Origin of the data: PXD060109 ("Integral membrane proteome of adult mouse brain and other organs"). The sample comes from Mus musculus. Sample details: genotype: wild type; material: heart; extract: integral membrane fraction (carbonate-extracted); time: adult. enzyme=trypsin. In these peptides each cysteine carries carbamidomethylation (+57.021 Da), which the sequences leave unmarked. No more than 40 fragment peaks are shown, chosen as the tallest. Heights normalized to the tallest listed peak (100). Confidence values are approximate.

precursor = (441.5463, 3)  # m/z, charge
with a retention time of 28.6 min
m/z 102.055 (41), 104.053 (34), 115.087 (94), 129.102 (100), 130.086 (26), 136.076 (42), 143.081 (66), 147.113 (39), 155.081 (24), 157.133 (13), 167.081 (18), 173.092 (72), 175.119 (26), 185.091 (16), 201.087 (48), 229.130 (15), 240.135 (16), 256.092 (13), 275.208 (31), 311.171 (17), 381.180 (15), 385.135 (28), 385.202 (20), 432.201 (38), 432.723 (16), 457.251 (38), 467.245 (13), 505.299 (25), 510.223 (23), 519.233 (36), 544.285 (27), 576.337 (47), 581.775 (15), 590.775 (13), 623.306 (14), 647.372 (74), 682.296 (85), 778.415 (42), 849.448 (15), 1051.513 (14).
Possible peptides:
1. AAES[Formyl]SAMAATEKK (0.45)
2. AAESS[Formyl]AMAATEKK (0.45)
Localization is not certain.
Protein's organism: Mus musculus
Peak annotations for the first candidate:
147.113	y1
275.208	y2
505.299	y4
576.337	y5
647.372	y6
778.415	y7
849.448	y8
1051.513	y10
590.775	y11(2+)
143.081	b2
129.102	y1-H2O
130.086	y1-NH3
581.775	y11-H2O(2+)
115.087	a2
102.055	imm E
104.053	imm M